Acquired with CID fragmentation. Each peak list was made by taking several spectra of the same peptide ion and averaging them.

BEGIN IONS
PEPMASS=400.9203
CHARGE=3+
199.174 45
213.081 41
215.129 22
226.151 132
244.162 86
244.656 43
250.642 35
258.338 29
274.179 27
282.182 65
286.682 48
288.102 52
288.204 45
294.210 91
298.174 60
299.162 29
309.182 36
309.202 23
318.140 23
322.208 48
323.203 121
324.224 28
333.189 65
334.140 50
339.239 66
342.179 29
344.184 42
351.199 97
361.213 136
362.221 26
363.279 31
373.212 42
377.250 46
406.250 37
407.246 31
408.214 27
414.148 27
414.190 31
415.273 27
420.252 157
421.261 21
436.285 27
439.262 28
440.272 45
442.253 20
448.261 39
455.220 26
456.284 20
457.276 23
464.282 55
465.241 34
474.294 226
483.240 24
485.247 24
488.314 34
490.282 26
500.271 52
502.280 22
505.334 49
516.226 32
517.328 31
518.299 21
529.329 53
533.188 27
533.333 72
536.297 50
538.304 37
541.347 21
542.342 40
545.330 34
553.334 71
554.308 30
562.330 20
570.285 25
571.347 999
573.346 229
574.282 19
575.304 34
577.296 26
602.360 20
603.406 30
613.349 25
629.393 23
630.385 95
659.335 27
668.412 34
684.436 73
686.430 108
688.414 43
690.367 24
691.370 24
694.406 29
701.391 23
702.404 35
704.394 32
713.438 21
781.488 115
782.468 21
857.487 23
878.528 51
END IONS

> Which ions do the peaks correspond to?
571.347 (y5), 474.294 (y4), 420.252 (b4), 361.213 (y3), 226.151 (b2), 323.203 (b3), 781.488 (y7), 630.385 (b6), 684.436 (y6), 553.334 (y5-H2O), 298.174 (internal-PLS), 464.282 (b9^2), 500.271 (b5-NH3), 878.528 (y8), 344.184 (y3-NH3), 250.642 (b5-NH3^2), 554.308 (y5-NH3), 324.224 (internal-LPL), 274.179 (y2), 362.221 (y3+i), 613.349 (b6-NH3), 457.276 (y4-NH3), 421.261 (b4+i), 456.284 (y4-H2O)

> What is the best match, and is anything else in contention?
PKPPPLPLSVR
Posterior probability: 0.99

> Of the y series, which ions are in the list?
y2, y3, y4, y5, y6, y7 and y8.

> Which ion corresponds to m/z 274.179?
Ion y2 is the peak at m/z 274.179: the last 2 residues (VR), charge 1+.